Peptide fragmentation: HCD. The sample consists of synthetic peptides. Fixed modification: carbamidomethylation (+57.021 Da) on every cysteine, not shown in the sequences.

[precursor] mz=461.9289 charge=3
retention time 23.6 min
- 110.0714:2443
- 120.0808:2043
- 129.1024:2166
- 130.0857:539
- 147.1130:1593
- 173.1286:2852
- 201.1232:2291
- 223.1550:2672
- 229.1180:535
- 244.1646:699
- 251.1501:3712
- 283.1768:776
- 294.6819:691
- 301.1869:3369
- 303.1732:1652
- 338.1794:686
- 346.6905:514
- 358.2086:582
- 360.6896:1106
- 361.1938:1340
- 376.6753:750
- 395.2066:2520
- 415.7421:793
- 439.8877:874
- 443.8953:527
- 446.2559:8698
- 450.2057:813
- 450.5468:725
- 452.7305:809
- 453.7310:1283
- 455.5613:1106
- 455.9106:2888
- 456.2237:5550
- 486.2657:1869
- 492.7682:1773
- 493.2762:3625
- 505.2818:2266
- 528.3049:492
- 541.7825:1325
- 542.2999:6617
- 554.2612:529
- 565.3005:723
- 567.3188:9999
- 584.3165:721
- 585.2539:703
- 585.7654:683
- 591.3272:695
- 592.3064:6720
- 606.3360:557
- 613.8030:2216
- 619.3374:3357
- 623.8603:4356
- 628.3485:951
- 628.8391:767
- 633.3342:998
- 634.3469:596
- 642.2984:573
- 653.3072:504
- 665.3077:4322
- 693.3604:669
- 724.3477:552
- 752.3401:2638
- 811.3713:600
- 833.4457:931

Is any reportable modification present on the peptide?
Negative.

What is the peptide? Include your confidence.
* HILETRYAVPGK - 0.99

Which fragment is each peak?
110.0714: imm(H)
129.1024: y1-H2O
130.0857: y1-NH3
147.1130: y1
223.1550: a2
251.1501: b2
283.1768: y3-H2O
301.1869: y3
446.2559: y8^2+
492.7682: b8^2+
493.2762: b4
542.2999: b9^2+
567.3188: y10^2+
619.3374: b11^2+
623.8603: y11^2+
Apparently also in the isolation window: GTKAQFSCFNPK (3+), giving y2 244.1646, b4 358.2086, b5 486.2657, b6 633.3342, y5 665.3077, y6 752.3401